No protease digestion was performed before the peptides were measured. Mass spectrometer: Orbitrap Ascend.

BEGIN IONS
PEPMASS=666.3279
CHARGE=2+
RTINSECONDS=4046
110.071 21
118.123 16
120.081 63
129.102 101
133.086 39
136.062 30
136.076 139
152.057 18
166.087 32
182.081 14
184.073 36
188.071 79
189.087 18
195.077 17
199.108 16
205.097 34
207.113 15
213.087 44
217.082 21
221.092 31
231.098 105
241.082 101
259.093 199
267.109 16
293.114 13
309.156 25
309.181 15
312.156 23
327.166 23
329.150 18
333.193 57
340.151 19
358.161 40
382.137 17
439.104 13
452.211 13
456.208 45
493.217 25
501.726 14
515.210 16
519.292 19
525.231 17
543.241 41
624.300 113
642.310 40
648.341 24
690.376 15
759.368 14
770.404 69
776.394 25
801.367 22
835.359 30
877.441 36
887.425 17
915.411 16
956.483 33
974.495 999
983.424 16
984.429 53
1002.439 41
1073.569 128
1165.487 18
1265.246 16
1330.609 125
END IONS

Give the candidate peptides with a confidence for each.
  EEVPTQESVKW: 0.99

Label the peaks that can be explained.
{"internal ES-CO": 189.087, "internal PT": 199.108, "y(1)": 205.097, "internal ES": 217.082, "a(2)": 231.098, "b(2)-H2O": 241.082, "b(2)": 259.093, "internal PTQ-H2O": 309.156, "internal PTQ": 327.166, "y(2)": 333.193, "b(3)-H2O": 340.151, "b(3)": 358.161, "internal PTQE": 456.208, "y(4)": 519.292, "internal PTQES": 543.241, "internal PTQESV": 642.310, "y(5)": 648.341, "y(6)-NH3": 759.368, "y(6)": 776.394, "y(7)": 877.441, "y(8)-H2O": 956.483, "y(8)": 974.495, "y(9)": 1073.569}

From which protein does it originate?
Intermembrane lipid transfer protein VPS13A (VPS13A, Q96RL7), residues 1542 to 1552.

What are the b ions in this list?
b2 and b3.

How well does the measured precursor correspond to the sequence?
Theory gives m/z 666.3275; the error is then +0.6 ppm.